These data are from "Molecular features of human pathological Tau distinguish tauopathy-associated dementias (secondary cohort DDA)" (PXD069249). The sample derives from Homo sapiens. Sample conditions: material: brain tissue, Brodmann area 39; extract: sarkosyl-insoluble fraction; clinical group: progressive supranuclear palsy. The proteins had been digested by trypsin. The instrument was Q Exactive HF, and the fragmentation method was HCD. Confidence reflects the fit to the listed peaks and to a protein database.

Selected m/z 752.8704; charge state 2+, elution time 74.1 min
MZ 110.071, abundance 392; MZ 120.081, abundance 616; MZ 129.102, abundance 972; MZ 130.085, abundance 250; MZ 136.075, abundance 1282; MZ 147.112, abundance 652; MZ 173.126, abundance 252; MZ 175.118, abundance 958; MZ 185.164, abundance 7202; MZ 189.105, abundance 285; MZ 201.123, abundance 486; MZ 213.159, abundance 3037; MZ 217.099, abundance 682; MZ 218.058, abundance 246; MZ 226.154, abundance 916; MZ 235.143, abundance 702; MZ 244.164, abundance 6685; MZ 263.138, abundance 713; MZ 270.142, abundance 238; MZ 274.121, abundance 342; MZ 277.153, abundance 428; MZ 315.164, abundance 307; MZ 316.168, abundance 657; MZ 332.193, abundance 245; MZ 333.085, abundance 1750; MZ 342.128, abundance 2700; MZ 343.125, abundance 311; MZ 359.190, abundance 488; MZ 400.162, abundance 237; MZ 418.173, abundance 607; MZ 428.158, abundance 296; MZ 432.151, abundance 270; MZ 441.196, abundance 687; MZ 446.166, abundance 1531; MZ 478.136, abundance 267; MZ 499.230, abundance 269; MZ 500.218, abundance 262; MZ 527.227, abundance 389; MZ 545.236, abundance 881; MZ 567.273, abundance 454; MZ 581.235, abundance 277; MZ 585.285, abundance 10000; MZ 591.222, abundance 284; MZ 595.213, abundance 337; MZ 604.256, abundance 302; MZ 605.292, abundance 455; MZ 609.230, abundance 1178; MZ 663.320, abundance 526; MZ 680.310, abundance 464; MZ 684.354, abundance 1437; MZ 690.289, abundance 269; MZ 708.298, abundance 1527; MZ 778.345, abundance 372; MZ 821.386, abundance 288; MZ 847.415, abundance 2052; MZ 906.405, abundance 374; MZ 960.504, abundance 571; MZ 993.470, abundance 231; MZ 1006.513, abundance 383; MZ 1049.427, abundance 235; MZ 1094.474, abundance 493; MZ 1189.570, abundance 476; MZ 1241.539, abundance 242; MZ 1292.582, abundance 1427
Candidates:
1. VLCGGDIYVPEDPK	high, 99%
Chemical formula: C67H105N15O22S
Theoretical neutral mass: 1503.7279 Da
Precursor mass error: -1.1 ppm
Protein match: 4-trimethylaminobutyraldehyde dehydrogenase (ALDH9A1, P49189)
Position in protein: 353-366
Species: Homo sapiens
Residues whose order the peaks leave open: V1-L2, G4-D6, P10-E11
Ions assigned: y1-H2O 129.102, y1-NH3 130.085, immonium Y 136.075, y1 147.112, a2 185.164, internal LC-CO 189.105, b2 213.159, internal LC 217.099, internal CGG 218.058, y2-H2O 226.154, internal YV-CO 235.143, y2 244.164, internal YV 263.138, internal LCG 274.121, internal IY 277.153, b3 316.168, internal CGGD 333.085, internal PED 342.128, y3 359.190, internal VPED 441.196, b6-H2O 527.227, b6 545.236, y5-H2O 567.273, y5 585.285, y6 684.354, b8 821.386, y7 847.415, y8 960.504, y11 1189.570, y12 1292.582